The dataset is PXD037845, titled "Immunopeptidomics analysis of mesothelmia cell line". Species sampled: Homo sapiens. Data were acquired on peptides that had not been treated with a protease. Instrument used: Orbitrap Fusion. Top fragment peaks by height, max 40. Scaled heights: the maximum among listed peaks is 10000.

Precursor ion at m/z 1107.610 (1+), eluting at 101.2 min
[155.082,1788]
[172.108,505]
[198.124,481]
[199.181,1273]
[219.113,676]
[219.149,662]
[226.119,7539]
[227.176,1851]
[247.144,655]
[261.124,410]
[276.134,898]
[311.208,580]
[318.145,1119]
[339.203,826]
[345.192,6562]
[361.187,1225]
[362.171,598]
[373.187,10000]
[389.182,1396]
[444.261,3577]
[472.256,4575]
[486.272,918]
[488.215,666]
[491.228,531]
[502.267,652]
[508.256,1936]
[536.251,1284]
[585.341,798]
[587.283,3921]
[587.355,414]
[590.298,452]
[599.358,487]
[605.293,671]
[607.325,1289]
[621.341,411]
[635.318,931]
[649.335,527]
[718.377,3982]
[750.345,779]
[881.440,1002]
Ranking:
1. IIYPGAFVDL 0.60
Precursor neutral mass: 1106.603 Da
What each peak is: a2 (199.181), b2 (227.176), y7 (718.377), y8 (881.440)